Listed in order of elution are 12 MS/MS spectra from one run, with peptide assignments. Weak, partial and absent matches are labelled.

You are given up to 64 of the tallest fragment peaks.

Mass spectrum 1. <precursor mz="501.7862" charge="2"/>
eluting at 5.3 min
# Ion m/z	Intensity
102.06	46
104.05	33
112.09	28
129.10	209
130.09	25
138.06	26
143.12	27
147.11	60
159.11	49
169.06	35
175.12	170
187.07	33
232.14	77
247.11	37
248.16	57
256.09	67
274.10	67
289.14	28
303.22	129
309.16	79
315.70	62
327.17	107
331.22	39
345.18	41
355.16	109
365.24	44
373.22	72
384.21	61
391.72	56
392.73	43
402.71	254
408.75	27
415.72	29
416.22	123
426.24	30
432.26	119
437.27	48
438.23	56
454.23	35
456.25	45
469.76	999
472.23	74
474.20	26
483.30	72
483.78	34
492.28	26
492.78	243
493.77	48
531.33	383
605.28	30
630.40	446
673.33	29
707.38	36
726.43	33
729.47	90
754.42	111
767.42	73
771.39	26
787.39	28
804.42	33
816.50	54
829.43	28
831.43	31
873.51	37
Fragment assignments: nothing assigned
Call: unidentified

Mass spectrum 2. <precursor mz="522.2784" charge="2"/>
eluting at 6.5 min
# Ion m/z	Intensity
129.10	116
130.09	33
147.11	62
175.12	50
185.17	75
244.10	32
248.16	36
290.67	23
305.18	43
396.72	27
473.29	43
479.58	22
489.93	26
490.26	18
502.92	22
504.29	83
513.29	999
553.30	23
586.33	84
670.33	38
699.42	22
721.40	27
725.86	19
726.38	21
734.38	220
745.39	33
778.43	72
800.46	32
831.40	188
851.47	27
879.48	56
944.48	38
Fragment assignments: y(1) +R = 175.12, y(5) = 586.33, y(6) +L = 699.42, y(7) +T = 800.46, b(2) +DQ = 244.10
Call: DQTLPDAKR 60%

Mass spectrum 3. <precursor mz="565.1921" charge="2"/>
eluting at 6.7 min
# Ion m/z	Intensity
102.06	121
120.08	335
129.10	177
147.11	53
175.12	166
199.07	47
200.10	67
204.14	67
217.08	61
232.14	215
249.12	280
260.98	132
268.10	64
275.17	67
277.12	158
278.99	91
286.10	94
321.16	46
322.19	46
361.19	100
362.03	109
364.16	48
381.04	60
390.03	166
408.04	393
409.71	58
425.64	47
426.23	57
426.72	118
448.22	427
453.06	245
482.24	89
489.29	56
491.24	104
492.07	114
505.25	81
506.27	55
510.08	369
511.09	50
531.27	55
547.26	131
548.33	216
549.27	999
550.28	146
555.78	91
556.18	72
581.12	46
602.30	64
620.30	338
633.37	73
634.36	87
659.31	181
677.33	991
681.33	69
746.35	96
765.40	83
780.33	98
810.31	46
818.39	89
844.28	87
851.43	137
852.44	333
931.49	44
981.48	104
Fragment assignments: nothing assigned
Call: unknown

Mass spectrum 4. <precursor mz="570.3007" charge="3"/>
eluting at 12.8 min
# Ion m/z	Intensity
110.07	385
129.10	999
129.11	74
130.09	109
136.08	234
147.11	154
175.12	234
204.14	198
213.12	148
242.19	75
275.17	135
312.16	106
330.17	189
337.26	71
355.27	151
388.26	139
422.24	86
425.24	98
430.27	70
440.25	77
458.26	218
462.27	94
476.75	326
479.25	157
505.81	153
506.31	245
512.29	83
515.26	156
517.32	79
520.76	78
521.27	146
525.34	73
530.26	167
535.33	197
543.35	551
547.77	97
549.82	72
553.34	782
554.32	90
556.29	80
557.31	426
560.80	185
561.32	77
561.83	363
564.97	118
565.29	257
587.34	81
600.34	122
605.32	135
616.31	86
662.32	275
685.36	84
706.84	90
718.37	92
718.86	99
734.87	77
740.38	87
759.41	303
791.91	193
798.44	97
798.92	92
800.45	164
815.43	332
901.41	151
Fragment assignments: nothing assigned
Call: unknown

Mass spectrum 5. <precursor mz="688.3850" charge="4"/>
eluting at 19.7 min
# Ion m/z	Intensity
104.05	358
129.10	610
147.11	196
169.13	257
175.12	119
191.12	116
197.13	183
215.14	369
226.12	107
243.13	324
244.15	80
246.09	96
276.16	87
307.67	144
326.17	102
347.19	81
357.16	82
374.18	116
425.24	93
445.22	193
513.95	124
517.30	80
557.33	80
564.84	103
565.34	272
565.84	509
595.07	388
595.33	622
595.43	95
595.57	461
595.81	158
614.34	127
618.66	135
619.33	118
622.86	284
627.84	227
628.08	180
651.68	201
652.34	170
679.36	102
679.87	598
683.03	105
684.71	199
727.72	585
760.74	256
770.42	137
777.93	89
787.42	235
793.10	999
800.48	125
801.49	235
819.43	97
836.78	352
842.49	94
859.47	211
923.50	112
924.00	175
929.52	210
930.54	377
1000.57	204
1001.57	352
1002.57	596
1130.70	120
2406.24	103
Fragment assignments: nothing assigned
Call: no confident match
Seems to contain ions of: MNKAELVAAVAEK (2+), giving y(1) = 147.11, b(2) = 246.09, y(2) = 276.16, y(3) = 347.19, b(3) = 374.18, b(4) = 445.22, y(5) = 517.30, y(8) = 800.48, y(10) = 1000.57

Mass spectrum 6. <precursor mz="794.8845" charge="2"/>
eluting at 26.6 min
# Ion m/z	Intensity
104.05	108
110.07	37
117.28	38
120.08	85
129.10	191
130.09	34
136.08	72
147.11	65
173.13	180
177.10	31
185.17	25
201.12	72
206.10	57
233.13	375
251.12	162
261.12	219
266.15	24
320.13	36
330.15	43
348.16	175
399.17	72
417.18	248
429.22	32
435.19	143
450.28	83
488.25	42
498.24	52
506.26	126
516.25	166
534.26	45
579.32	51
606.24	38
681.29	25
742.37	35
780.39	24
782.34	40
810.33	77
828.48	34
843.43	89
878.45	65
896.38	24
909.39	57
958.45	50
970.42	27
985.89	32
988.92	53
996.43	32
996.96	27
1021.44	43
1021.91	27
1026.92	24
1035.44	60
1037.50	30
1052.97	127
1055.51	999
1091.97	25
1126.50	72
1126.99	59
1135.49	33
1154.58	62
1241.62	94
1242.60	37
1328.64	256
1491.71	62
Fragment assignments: nothing assigned
Call: no confident match

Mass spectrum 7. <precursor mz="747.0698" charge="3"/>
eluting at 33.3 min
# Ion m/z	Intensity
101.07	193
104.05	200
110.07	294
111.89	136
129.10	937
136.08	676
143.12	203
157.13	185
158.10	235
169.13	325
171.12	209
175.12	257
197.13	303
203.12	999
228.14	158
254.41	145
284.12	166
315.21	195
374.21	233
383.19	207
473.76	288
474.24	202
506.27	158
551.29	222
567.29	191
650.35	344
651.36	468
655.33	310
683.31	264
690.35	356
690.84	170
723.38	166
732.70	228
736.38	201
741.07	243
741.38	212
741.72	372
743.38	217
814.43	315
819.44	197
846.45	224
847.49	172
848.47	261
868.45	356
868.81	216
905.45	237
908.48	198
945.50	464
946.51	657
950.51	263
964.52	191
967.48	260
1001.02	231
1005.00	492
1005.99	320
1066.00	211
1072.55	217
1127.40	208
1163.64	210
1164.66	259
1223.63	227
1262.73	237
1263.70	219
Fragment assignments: nothing assigned
Call: unknown

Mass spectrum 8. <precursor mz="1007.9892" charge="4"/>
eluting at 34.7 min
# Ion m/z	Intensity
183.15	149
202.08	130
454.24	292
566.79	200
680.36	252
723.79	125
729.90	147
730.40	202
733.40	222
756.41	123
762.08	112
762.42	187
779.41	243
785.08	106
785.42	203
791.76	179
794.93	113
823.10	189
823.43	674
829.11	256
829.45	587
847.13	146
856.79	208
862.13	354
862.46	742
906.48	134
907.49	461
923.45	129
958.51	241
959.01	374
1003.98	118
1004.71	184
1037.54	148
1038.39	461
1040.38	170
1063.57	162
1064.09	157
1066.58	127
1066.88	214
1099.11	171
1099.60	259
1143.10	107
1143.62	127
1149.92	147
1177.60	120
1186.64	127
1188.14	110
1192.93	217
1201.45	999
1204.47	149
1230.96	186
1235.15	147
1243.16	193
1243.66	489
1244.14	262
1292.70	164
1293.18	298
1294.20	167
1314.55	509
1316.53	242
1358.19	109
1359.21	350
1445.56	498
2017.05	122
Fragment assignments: nothing assigned
Call: unknown

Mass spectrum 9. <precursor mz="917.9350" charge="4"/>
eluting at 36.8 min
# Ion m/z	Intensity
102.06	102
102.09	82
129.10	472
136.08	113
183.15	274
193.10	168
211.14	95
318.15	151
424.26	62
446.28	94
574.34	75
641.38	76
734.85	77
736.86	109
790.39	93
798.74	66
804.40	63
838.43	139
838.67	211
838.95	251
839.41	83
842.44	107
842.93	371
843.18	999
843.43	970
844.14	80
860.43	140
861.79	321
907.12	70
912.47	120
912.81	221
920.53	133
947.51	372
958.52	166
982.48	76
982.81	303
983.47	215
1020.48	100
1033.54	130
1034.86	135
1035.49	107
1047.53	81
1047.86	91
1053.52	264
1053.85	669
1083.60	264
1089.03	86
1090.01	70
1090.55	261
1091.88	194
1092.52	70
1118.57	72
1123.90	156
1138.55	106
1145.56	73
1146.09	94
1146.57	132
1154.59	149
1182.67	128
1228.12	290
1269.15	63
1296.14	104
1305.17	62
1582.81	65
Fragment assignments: nothing assigned
Call: none found

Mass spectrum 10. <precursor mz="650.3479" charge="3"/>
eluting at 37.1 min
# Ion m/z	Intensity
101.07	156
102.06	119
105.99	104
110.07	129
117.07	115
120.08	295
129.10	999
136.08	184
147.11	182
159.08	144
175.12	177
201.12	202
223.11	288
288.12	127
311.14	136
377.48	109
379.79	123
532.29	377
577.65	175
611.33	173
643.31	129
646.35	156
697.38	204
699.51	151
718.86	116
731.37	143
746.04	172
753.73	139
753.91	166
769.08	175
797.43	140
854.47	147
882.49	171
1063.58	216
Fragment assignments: nothing assigned
Call: unassigned

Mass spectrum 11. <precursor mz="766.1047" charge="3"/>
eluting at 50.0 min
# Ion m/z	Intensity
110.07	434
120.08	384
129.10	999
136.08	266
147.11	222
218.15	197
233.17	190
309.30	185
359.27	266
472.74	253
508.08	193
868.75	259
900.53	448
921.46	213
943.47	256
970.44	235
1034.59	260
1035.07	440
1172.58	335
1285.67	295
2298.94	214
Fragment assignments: nothing assigned
Call: unidentified

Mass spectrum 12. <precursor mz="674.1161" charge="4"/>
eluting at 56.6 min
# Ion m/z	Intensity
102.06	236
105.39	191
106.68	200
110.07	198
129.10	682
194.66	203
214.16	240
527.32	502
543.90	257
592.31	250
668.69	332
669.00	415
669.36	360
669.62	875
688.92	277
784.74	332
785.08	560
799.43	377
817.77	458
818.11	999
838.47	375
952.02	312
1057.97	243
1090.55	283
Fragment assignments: nothing assigned
Call: no peptide assigned

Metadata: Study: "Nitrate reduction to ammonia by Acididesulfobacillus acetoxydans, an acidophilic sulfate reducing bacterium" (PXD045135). The sample derives from Acididesulfobacillus acetoxydans. Sample details: strain: DSM 29876; material: cells; medium: anoxic basal medium with glycerol and yeast extract; time: mid-exponential phase; treatment: sulfate as electron acceptor (20 mM sulfate). The digest was prepared with trypsin. Fragment spectra were generated by HCD and measured on Orbitrap Exploris 480.